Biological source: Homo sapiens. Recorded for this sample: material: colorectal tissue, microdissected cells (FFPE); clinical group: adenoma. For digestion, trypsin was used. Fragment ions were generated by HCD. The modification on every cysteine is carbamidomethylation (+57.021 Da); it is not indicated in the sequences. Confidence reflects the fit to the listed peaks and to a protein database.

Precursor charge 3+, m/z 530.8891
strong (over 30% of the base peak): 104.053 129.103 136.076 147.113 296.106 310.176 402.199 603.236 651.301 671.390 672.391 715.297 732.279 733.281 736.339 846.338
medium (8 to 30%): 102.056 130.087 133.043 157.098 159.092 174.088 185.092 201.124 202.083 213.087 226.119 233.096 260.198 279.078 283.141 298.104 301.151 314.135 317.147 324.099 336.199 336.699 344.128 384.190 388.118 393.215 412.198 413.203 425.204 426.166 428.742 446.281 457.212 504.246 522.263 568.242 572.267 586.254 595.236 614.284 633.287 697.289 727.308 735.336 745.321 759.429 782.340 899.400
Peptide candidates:
1) NSVTPDMMEEM(+15.99)YK (confidence 0.99)
Modified residues: oxidation on M11
Chemical formula: C65H103N15O25S3
Explained intensity: 58%
From protein: Large ribosomal subunit protein uL18 (RPL5, P46777)
Measured neutral mass: 1589.645 Da
Identified fragments: {"y1+": 147.11, "y2+": 310.18, "y3+": 457.21, "y4+": 586.25, "y5+": 715.30, "y6+": 846.34, "y9++": 595.24, "b2+": 202.08, "b3+": 301.15, "b4+": 402.20, "b6+": 614.28, "b7+": 745.32, "y1-H2O+": 129.10, "y1-NH3+": 130.09, "y3-CH4SO+": 393.22, "y4-H2O+": 568.24, "y5-CH4SO+": 651.30, "y5-H2O+": 697.29, "y6-CH4SO+": 782.34, "b3-H2O+": 283.14, "b4-H2O+": 384.19, "b7-H2O+": 727.31, "a2+": 174.09, "internal PD-CO": 185.09, "internal VT": 201.12, "internal PD": 213.09, "internal TPD": 314.14, "internal PDM": 344.13, "internal VTPD": 413.20, "imm E": 102.06, "imm M": 104.05, "imm Y": 136.08}
Apparently also in the isolation window: DERSDEPSPQWLK, 3+, precursor 529.59. Ions: y2+ 260.20, y3+ 446.28, b5+ 603.24, y5+ 671.39, b6+ 732.28